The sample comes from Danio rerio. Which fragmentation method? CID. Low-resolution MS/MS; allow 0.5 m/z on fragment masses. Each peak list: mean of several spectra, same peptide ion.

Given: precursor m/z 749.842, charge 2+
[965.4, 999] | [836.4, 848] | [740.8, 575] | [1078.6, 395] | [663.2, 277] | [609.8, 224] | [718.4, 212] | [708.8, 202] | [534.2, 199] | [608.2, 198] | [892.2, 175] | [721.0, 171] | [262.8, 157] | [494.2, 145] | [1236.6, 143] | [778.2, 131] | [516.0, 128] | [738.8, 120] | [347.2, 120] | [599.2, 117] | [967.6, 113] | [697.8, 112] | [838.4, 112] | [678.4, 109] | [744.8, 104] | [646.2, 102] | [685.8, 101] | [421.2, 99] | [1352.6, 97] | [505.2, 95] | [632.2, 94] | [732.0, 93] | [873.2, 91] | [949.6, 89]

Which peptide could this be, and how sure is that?
M[Oxidation]DSALEDLNM[Oxidation]SLK - 99%

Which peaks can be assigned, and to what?
mz,ion
965.4,y8
836.4,y7
740.8,p-H2O^2+
1078.6,y9
663.2,b6
609.8,y11-H2O^2+
534.2,b5
608.2,y5
494.2,y4
1236.6,y11
778.2,b7
347.2,y3
421.2,b4
1352.6,b12

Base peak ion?
The ion y8 accounts for m/z 965.4: the last 8 residues (EDLNMSLK), charge 1+.

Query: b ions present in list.
b4, b5, b6, b7 and b12.

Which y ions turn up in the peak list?
y3, y4, y5, y7, y8, y9 and y11.